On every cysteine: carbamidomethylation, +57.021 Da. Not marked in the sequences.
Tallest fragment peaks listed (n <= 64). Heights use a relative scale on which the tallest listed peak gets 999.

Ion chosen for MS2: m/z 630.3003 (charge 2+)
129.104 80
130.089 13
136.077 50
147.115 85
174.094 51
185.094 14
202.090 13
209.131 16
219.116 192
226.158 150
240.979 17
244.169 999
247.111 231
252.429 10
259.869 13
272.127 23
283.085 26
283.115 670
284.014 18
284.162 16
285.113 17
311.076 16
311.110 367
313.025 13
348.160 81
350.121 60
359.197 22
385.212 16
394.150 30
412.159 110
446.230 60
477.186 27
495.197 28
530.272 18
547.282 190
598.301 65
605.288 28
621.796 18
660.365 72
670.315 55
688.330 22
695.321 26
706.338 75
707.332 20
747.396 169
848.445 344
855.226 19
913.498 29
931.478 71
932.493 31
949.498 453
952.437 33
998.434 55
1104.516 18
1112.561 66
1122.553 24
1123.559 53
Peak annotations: 129.104: y1-H2O+, 130.089: y1-NH3+, 136.077: imm. Y, 147.115: y1+, 226.158: y2-H2O+, 244.169: y2+, 247.111: b2-CH4SO+, 283.115: a2+, 311.110: b2+, 348.160: b3-CH4SO+, 359.197: y3+, 394.150: b3-H2O+, 412.159: b3+, 446.230: y4+, 495.197: b4-H2O+, 547.282: y5+, 598.301: precursor-CH4SO++, 621.796: precursor-NH3++, 660.365: y6+, 695.321: b6-H2O+, 747.396: y7+, 848.445: y8+, 931.478: y9-H2O+, 949.498: y9+, 952.437: b9-CH4SO+, 998.434: b9-H2O+, 1112.561: y10+
Putative IDs:
1) M(ox)YTTSITSDPK	0.99
Modifications: oxidation on M1
Formula: C53H86N12O21S
Calculated monoisotopic mass: 1258.5751 Da
Bond coverage: 10 of 10
Protein's organism: Homo sapiens
Order not shown by the fragments: none

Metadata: This one is from Homo sapiens. Proteolysis: trypsin. The experiment used HCD for fragmentation.